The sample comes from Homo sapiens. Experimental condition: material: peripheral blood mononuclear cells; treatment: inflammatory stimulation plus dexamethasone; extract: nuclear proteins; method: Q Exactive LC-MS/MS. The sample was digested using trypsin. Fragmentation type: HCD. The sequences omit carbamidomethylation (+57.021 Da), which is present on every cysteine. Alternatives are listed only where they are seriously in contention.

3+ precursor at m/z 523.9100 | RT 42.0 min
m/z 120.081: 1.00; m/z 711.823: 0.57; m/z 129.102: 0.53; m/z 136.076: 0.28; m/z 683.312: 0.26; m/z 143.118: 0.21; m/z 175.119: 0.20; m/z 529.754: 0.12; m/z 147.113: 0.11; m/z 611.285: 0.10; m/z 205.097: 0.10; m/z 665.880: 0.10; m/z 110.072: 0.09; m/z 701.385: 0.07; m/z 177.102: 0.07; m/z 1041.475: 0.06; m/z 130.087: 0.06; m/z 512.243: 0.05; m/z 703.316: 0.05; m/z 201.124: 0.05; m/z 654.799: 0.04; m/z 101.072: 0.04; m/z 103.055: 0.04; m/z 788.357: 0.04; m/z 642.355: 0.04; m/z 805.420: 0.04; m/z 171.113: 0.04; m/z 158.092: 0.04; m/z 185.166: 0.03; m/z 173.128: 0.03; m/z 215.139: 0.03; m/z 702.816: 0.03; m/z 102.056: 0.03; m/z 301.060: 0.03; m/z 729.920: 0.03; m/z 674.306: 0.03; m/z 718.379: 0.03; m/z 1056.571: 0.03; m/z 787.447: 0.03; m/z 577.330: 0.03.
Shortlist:
- FGGSYGGRFESSYR: 99%
Precursor mass error: +4.7 ppm
Intensity explained: 65%
From protein: DBIRD complex subunit ZNF326 (ZNF326, Q5BKZ1)
Location: 103-116
Taxon: Homo sapiens
Precursor neutral mass: 1568.708 Da
Residues whose order the peaks leave open: G6-R8, F9-E10, S11-Y13
Explained peaks:
m/z 120.081: 1.00 "imm. F"; m/z 711.823: 0.57 "y13++"; m/z 129.102: 0.53 "none"; m/z 136.076: 0.28 "imm. Y"; m/z 683.312: 0.26 "y12++"; m/z 143.118: 0.21 "none"; m/z 175.119: 0.20 "y1"; m/z 529.754: 0.12 "y9++"; m/z 147.113: 0.11 "none"; m/z 611.285: 0.10 "y10++"; m/z 205.097: 0.10 "b2"; m/z 665.880: 0.10 "none"; m/z 110.072: 0.09 "none"; m/z 701.385: 0.07 "none"; m/z 177.102: 0.07 "a2"; m/z 1041.475: 0.06 "y9-NH3"; m/z 130.087: 0.06 "none"; m/z 512.243: 0.05 "y4"; m/z 703.316: 0.05 "y13-NH3++"; m/z 201.124: 0.05 "none"; m/z 654.799: 0.04 "y11++"; m/z 101.072: 0.04 "none"; m/z 103.055: 0.04 "none"; m/z 788.357: 0.04 "y6"; m/z 642.355: 0.04 "none"; m/z 805.420: 0.04 "none"; m/z 171.113: 0.04 "none"; m/z 158.092: 0.04 "y1-NH3"; m/z 185.166: 0.03 "none"; m/z 173.128: 0.03 "none"; m/z 215.139: 0.03 "none"; m/z 702.816: 0.03 "y13-H2O++"; m/z 102.056: 0.03 "imm. E"; m/z 301.060: 0.03 "none"; m/z 729.920: 0.03 "none"; m/z 674.306: 0.03 "y12-H2O++"; m/z 718.379: 0.03 "none"; m/z 1056.571: 0.03 "none"; m/z 787.447: 0.03 "none"; m/z 577.330: 0.03 "none".